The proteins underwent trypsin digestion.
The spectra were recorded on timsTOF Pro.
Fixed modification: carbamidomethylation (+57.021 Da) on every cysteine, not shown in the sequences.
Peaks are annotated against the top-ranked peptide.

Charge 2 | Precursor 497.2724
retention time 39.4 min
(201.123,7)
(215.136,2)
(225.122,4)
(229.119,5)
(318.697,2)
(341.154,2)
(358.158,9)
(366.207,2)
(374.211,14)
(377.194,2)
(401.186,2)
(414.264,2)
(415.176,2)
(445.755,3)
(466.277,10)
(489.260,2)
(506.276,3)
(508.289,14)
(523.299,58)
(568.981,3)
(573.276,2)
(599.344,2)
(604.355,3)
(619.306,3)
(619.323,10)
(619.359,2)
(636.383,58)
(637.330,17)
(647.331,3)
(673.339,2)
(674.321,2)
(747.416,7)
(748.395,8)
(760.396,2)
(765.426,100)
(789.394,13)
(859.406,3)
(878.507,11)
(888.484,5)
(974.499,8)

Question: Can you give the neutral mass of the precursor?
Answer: 992.530 Da, where the mass equals 2 times (m/z − 1.00728).

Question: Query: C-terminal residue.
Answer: Residue: lysine (K).

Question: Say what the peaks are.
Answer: [(201.123, "a2"), (229.119, "b2"), (318.697, "y5²⁺"), (358.158, "b3"), (374.211, "y6-H2O²⁺"), (377.194, "internal GYR"), (466.277, "y3"), (506.276, "y4-NH3"), (523.299, "y4"), (619.359, "y5-NH3"), (636.383, "y5"), (747.416, "y6-H2O"), (748.395, "y6-NH3"), (765.426, "y6"), (878.507, "y7")]

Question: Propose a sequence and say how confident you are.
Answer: DIELGYRK
Posterior probability: 0.99

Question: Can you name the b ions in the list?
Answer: b2 and b3.

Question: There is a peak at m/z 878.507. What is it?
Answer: The peak at m/z 878.507 is y7: the last 7 residues (IELGYRK), charge 1+.

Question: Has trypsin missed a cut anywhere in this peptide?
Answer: missed=1; after R7.